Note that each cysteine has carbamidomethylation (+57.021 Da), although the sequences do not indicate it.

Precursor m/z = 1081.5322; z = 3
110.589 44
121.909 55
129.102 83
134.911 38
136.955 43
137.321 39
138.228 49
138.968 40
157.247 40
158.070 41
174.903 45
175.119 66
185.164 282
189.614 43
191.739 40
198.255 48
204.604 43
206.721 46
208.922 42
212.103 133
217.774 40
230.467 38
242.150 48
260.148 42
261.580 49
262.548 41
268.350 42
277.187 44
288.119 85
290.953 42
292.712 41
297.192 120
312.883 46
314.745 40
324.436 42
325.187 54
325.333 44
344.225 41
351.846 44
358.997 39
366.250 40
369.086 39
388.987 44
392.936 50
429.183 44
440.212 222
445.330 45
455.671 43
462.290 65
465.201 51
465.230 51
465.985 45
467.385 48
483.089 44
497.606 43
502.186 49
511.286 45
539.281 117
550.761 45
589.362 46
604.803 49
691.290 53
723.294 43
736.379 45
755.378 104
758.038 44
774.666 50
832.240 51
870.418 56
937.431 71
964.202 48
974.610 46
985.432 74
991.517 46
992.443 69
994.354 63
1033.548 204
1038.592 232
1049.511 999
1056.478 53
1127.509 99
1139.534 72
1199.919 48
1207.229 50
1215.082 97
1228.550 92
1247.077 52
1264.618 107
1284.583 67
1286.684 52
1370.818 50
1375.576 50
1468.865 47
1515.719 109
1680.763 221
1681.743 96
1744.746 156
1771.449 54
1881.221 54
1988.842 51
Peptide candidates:
- VIPGGIDVNTYLQKPSQGM(ox)TAADDFFQGTR [90%]
Modifications: oxidation on M19; Intensity explained: 19%; Protein match: Dihydropyrimidinase-related protein 1 (CRMP1, Q14194); Location: 65-94; Order not shown by the fragments: V1-I2, P3-K14, P15-G18, F25-T29
Peak annotations: 175.119 y1, 185.164 a2, 755.378 y6, 870.418 y7, 985.432 y8, 992.443 y18-NH3²⁺, 1056.478 y9, 1127.509 y10, 1228.550 y11, 1375.576 y12, 1515.719 y28²⁺, 1680.763 y16-CH4SO, 1744.746 y16

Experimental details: The specimen is from Homo sapiens. Experimental condition: clinical group: histologically normal; time: adult; material: frontal cortex; extract: basic reversed-phase peptide fractionation; method: basic reversed-phase fractionation, LTQ Orbitrap Elite; fraction: 09. Peptides were fragmented with HCD.